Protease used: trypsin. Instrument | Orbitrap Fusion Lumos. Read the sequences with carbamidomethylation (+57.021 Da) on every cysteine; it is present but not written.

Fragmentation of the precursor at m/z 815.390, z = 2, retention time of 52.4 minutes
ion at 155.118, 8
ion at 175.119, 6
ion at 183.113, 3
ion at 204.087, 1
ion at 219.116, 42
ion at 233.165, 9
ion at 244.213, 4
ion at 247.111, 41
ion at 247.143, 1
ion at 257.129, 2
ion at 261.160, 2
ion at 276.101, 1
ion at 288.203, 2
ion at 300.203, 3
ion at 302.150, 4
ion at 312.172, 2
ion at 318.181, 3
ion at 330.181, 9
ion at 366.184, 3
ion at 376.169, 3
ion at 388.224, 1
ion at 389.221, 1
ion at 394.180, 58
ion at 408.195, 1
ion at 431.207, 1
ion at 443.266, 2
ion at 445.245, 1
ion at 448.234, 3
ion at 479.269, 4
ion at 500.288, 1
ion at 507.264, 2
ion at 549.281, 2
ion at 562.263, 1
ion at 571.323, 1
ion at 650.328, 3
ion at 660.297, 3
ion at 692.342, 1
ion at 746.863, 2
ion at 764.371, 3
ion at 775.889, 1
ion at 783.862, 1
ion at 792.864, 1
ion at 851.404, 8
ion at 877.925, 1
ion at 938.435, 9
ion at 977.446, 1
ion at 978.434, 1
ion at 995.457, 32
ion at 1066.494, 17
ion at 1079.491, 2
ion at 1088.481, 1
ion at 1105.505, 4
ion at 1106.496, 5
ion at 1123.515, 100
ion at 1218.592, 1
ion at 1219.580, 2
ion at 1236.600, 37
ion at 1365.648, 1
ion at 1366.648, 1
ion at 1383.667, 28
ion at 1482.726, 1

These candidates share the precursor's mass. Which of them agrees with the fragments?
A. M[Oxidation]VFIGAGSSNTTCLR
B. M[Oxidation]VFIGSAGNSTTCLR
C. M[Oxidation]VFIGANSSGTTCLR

A, i.e. M[Oxidation]VFIGAGSSNTTCLR.

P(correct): 0.99
Fragment assignments:
175.12  y1
288.20  y2
448.23  y3
549.28  y4
650.33  y5
764.37  y6
851.40  y7
938.44  y8
995.46  y9
1066.49  y10
1123.52  y11
562.26  y11^2+
1236.60  y12
1383.67  y13
1482.73  y14
247.11  b2
394.18  b3
507.26  b4
692.34  b7
431.21  y3-17
977.45  y9-18
978.43  y9-17
1105.51  y11-18
1106.50  y11-17
1218.59  y12-18
1219.58  y12-17
1365.65  y13-18
1366.65  y13-17
183.11  b2-64
330.18  b3-64
376.17  b3-18
443.27  b4-64
500.29  b5-64
571.32  b6-64
219.12  a2
366.18  a3
479.27  a4
233.17  FI-28 internal
247.14  VF internal
261.16  FI internal
318.18  FIG internal
389.22  FIGA internal